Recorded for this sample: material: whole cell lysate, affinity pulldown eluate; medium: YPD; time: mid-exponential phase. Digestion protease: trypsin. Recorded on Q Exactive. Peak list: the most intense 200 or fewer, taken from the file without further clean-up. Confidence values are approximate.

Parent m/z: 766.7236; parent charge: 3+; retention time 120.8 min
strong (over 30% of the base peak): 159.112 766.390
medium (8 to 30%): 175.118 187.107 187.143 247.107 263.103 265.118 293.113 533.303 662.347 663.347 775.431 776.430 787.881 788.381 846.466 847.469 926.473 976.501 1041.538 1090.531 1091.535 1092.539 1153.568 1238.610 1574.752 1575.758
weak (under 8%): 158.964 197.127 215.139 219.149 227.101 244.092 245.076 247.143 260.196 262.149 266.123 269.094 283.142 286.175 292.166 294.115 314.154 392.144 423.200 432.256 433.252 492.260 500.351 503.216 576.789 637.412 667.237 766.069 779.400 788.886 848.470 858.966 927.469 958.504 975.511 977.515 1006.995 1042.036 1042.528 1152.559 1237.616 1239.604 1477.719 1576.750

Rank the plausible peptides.
SVVFYKPPNNPEFYNEVVR
Conf.: almost certain

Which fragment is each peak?
159.112 a2
187.107 b2
788.381 y13(2+) M+1
787.881 y13(2+)
1574.752 y13
926.473 y7
175.118 y1
1575.758 y13 M+1
1153.568 y9 M+1
1152.559 y9
927.469 y7 M+1
1477.719 y12
1576.750 y13 M+2
286.175 b3
779.400 y6
788.886 y13(2+) M+2
423.200 int PPNN
1006.995 y16(2+)
576.789 y9(2+)

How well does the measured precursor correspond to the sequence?
The error is +0.4 ppm, given a calculated m/z of 766.7233.